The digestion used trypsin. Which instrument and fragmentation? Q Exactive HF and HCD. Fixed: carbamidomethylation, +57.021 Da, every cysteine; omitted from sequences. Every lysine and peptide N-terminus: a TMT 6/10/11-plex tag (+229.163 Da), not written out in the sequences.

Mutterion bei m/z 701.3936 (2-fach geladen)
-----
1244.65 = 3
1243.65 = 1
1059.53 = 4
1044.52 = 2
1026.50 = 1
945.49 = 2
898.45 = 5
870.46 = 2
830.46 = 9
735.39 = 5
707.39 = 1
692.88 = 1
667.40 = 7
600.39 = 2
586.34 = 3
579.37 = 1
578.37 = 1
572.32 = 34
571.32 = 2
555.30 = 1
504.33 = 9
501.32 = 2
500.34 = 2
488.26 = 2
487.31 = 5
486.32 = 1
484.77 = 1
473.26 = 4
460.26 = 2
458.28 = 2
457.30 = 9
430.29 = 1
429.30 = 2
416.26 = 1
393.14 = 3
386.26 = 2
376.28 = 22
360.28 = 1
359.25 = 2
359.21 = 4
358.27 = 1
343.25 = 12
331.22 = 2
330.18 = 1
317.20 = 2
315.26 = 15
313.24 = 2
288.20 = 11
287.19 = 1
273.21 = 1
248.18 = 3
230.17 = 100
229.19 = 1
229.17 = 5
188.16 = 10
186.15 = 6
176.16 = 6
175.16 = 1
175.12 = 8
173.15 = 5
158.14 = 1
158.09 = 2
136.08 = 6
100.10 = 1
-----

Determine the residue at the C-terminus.
K (lysine).

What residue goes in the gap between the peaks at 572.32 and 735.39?
The two peaks differ by 163.07; this matches tyrosine (Y), residue mass 163.06.

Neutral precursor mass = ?
The expression (m/z − 1.00728) × 2 evaluates to 1400.773 Da.

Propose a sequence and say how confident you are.
INDYYQK
Probability correct: 99%

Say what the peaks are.
Y immonium at 136.08, cleaved tag at 230.17, a1 at 315.26, b1 at 343.25, y1-18 at 358.27, y1-17 at 359.25, y1 at 376.28, int(NDY) at 393.14, a2 at 429.30, b2 at 457.30, y2-18 at 486.32, y2-17 at 487.31, y2 at 504.33, b3-17 at 555.30, b3 at 572.32, y3 at 667.40, precursor-17^2 at 692.88, a4 at 707.39, b4 at 735.39, y4 at 830.46, a5 at 870.46, b5 at 898.45, y5 at 945.49, b6 at 1026.50, y6 at 1059.53

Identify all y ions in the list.
y1, y2, y3, y4, y5 and y6.

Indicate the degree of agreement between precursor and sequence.
Calculated m/z: 701.3926; error: +1.5 ppm.